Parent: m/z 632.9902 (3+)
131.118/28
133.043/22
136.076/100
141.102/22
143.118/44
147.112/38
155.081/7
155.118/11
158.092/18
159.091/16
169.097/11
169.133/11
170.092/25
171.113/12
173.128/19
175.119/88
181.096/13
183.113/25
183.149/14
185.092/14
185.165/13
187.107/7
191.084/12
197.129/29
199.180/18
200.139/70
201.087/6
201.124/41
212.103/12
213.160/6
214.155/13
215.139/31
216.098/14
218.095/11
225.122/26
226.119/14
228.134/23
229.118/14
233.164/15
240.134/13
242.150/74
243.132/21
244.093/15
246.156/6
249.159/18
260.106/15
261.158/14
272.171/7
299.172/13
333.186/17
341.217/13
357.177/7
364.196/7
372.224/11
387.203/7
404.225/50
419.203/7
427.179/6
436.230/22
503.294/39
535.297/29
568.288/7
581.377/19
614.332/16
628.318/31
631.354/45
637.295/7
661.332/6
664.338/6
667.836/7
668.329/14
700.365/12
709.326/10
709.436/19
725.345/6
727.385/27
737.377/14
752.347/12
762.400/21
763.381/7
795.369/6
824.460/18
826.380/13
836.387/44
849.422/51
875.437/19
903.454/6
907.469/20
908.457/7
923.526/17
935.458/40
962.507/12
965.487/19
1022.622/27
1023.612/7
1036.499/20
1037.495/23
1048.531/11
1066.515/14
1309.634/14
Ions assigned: 143.118 is a1, 158.092 is y1-NH3, 171.113 is b1, 175.119 is y1, 246.156 is y2, 299.172 is b2, 333.186 is y3, 387.203 is y4-NH3, 404.225 is y4, 419.203 is b3-NH3, 436.230 is b3, 503.294 is y5, 535.297 is b4, 568.288 is b10²⁺, 614.332 is y6-NH3, 631.354 is y6, 664.338 is b5, 762.400 is y7, 836.387 is b7, 849.422 is y8, 935.458 is b8, 962.507 is y9, 1048.531 is b9
Peptide: (cam)-LQHVEDGVLSMQVASAR
Est. probability: 0.75
Other contenders: LQH(cam)VEDGVLSMQVASAR (0.15)
The doubt is over which residue is modified.
Species: Homo sapiens; Neutral mass: 1895.949 Da

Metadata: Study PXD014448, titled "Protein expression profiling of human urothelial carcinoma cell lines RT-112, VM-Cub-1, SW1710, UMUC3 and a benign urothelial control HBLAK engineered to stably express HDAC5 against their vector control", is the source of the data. The sample under study is from Homo sapiens. Recorded for this sample: strain: HBLAK; material: cultured cells; genotype: empty vector control; health: benign urothelial; medium: CnT-Prime epithelial culture medium. Proteolysis was carried out with trypsin. How were the spectra acquired? On Q Exactive, using HCD.